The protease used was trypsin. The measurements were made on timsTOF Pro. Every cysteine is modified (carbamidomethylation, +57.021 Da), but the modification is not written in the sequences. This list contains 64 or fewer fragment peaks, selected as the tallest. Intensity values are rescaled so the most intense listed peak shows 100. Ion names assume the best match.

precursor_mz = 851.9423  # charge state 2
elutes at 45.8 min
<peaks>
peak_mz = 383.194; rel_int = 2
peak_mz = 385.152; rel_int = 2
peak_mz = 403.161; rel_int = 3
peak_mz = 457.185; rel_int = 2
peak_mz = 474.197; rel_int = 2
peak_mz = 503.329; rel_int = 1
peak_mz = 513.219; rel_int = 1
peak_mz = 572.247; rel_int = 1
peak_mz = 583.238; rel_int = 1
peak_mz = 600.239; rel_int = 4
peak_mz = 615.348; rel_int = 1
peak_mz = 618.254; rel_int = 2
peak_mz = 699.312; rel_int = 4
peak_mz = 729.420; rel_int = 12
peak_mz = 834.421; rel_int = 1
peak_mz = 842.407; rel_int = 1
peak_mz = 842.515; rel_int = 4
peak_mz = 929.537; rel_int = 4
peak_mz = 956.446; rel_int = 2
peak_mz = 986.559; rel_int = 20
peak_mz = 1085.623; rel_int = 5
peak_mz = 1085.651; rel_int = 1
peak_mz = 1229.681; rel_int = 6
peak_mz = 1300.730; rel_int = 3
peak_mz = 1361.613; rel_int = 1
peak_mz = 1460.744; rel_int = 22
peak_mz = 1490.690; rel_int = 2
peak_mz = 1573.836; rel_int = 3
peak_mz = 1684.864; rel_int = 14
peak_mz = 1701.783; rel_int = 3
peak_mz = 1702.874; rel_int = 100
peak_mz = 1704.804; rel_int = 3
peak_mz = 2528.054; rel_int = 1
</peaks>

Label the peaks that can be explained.
503.329 is y4, 729.420 is y6, 842.515 is y7, 929.537 is y8, 986.559 is y9, 1085.623 is y10, 1229.681 is y12, 615.348 is y12^2, 1300.730 is y13, 1460.744 is y14, 1573.836 is y15, 403.161 is b3, 474.197 is b4, 618.254 is b6, 385.152 is b3-18, 513.219 is b5-18, 600.239 is b6-18, 699.312 is b7-18, 956.446 is b10-18, 1702.874 is parent

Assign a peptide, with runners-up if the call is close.
EICAGSVGSLPESIRK
Reliability: 99%

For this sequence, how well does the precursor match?
The deviation from the calculated m/z of 851.9433 is -1.1 ppm.

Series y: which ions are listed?
y4, y6, y7, y8, y9, y10, y12, y13, y14 and y15.

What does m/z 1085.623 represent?
m/z 1085.623, ion y10, the last 10 residues (VGSLPESIRK), charge 1+.

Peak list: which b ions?
b3, b4 and b6.